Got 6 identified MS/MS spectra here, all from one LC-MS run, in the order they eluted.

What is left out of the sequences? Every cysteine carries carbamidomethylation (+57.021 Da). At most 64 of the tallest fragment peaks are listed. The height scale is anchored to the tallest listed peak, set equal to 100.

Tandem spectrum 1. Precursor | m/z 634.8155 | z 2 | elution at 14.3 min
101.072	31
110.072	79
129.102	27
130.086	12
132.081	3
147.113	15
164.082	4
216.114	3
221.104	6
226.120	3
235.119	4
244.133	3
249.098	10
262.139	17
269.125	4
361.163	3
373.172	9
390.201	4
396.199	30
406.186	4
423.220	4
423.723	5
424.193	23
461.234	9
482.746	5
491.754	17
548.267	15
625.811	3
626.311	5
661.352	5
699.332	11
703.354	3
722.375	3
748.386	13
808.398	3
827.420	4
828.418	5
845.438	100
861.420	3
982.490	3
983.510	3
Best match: ASQHPSLSAQDK, 99%
PTMs: none
Share of listed intensity explained: 90%
Bond coverage: 9 of 11
Order not fixed by the main ion series: A1-Q3
Labelled peaks: 101.072 (Imm-Q), 110.072 (Imm-H), 129.102 (y1-H2O), 130.086 (y1-NH3), 147.113 (y1), 235.119 (internal-HP), 244.133 (y2-H2O), 262.139 (y2), 269.125 (b3-H2O), 373.172 (y3-NH3), 390.201 (y3), 396.199 (a4), 406.186 (b4-H2O), 423.220 (y8^2+), 424.193 (b4), 461.234 (y4), 482.746 (y9-H2O^2+), 491.754 (y9^2+), 548.267 (y5), 625.811 (parent-H2O^2+), 626.311 (parent-NH3^2+), 661.352 (y6), 703.354 (b7-H2O), 748.386 (y7), 808.398 (b8), 827.420 (y8-H2O), 828.418 (y8-NH3), 845.438 (y8), 861.420 (b9-H2O), 982.490 (y9)

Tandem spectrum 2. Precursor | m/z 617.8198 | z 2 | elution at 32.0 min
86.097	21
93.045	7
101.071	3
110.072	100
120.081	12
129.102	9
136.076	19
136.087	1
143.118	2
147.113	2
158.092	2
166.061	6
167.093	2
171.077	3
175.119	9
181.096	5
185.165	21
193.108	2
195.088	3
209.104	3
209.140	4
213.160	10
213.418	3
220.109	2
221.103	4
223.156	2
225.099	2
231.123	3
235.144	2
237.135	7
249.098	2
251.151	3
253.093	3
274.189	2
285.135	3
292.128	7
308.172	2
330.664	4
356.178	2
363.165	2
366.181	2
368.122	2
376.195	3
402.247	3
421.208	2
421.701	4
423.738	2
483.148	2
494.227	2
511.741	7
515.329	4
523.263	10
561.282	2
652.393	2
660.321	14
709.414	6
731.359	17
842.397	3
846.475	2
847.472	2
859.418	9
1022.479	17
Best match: LVYQAHFNSR, 99%
PTMs: none
Share of listed intensity explained: 73%
Bond coverage: 8 of 9
Order not fixed by the main ion series: N8-S9
Labelled peaks: 86.097 (Imm-L/I), 101.071 (Imm-Q), 110.072 (Imm-H), 120.081 (Imm-F), 136.076 (Imm-Y), 158.092 (y1-NH3), 175.119 (y1), 185.165 (a2), 209.104 (internal-AH), 213.160 (b2), 285.135 (internal-HF), 292.128 (internal-YQ), 330.664 (y5^2+), 363.165 (internal-YQA), 366.181 (y6^2+), 376.195 (y3), 421.208 (y7-H2O^2+), 421.701 (y7-NH3^2+), 511.741 (y8^2+), 523.263 (y4), 561.282 (y9^2+), 660.321 (y5), 731.359 (y6), 842.397 (y7-NH3), 859.418 (y7), 1022.479 (y8)

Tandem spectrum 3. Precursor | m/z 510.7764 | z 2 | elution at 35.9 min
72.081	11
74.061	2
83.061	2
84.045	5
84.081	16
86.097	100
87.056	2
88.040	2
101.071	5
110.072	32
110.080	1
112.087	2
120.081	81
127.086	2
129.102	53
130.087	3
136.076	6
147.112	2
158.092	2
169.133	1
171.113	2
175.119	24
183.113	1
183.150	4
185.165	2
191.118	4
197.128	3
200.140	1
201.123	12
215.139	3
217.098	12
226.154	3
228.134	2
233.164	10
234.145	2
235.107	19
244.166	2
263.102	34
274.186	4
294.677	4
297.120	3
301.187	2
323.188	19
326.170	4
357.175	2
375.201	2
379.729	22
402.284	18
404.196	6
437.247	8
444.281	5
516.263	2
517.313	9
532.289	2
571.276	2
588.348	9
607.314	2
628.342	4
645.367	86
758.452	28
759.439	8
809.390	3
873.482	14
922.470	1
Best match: FDIGADKVR, 99%
PTMs: none
Share of listed intensity explained: 70%
Bond coverage: 8 of 8
Order not fixed by the main ion series: none
Labelled peaks: 72.081 (Imm-V), 84.081 (Imm-K-NH3), 86.097 (Imm-L/I), 88.040 (Imm-D), 112.087 (Imm-R-NH3), 120.081 (Imm-F), 158.092 (y1-NH3), 171.113 (internal-IG), 175.119 (y1), 235.107 (a2), 263.102 (b2), 274.186 (y2), 294.677 (y5^2+), 323.188 (y6^2+), 357.175 (internal-DIGA), 379.729 (y7^2+), 402.284 (y3), 437.247 (y8^2+), 517.313 (y4), 588.348 (y5), 628.342 (y6-NH3), 645.367 (y6), 758.452 (y7), 873.482 (y8)

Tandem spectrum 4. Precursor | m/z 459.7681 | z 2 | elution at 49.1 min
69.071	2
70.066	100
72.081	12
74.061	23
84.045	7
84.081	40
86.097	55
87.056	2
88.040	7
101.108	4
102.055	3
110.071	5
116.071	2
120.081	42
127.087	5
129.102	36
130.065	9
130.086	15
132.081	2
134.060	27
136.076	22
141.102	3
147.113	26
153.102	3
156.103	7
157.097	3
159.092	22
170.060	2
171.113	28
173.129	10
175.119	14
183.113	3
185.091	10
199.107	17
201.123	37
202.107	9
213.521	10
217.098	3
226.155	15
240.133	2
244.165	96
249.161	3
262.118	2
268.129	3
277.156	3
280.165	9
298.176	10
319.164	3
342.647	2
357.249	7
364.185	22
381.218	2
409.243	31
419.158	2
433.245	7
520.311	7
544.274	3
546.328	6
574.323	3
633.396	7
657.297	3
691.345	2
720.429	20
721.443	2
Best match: TPSLYIPK, 99%
PTMs: none
Share of listed intensity explained: 74%
Bond coverage: 7 of 7
Order not fixed by the main ion series: none
Labelled peaks: 70.066 (Imm-P), 74.061 (a1), 84.081 (Imm-K-NH3), 86.097 (Imm-L/I), 101.108 (Imm-K), 129.102 (y1-H2O), 130.086 (y1-NH3), 136.076 (Imm-Y), 147.113 (y1), 157.097 (internal-PS-CO), 171.113 (a2), 173.129 (internal-SL-CO), 183.113 (internal-SL-H2O), 185.091 (internal-PS), 199.107 (b2), 201.123 (internal-SL), 226.155 (y2-H2O), 244.165 (y2), 249.161 (internal-LY-CO), 268.129 (b3-H2O), 277.156 (internal-LY), 280.165 (internal-PSL-H2O), 298.176 (internal-PSL), 357.249 (y3), 364.185 (internal-SLY), 409.243 (y7^2+), 520.311 (y4), 544.274 (b5-H2O), 574.323 (internal-PSLYI), 633.396 (y5), 720.429 (y6)

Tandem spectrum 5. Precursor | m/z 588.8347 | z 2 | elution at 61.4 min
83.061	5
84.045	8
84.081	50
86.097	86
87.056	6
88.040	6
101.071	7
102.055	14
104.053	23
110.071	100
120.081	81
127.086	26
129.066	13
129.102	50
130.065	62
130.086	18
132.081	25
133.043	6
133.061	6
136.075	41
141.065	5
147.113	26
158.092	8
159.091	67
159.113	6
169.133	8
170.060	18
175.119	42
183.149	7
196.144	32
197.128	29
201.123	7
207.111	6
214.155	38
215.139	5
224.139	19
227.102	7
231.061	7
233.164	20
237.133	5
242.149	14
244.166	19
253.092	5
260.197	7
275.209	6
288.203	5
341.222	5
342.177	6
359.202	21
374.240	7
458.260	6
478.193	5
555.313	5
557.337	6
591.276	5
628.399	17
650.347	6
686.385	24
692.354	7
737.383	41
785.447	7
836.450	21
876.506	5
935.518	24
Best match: QIVVSFENIK, 99%
PTMs: none
Share of listed intensity explained: 42%
Bond coverage: 7 of 9
Order not fixed by the main ion series: Q1-I2, F6-E7
Labelled peaks: 84.045 (Imm-E-H2O), 84.081 (Imm-K-NH3), 86.097 (Imm-L/I), 87.056 (Imm-N), 101.071 (a1), 102.055 (Imm-E), 120.081 (Imm-F), 129.102 (y1-H2O), 130.086 (y1-NH3), 147.113 (y1), 214.155 (a2), 224.139 (b2-H2O), 242.149 (b2), 260.197 (y2), 341.222 (b3), 374.240 (y3), 478.193 (internal-SFEN), 650.347 (y5), 737.383 (y6), 836.450 (y7), 935.518 (y8)

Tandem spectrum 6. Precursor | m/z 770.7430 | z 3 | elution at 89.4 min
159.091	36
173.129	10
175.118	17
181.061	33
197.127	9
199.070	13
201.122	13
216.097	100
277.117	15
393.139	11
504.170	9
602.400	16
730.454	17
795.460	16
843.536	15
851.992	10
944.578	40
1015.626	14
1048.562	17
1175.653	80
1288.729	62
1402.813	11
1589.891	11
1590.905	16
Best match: SQYNDLTSLLCATLQSVLRK, 99%
PTMs: only the fixed ones
Share of listed intensity explained: 75%
Bond coverage: 10 of 19
Order not fixed by the main ion series: S1-Q2, Y3-D5, T7-L9, S16-K20
Labelled peaks: 173.129 (internal-SL-CO), 199.070 (b2-NH3), 201.122 (internal-SL), 216.097 (b2), 393.139 (internal-YND), 602.400 (y5), 730.454 (y6), 795.460 (y14^2+), 843.536 (y7), 851.992 (y15^2+), 944.578 (y8), 1015.626 (y9), 1175.653 (y10), 1288.729 (y11), 1589.891 (y14), 1590.905 (y14 13C)

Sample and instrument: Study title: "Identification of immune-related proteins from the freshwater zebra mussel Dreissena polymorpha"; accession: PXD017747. Source organism: Dreissena polymorpha. The protein sample was treated with trypsin for digestion. Mass spectrometer used: Q Exactive HF.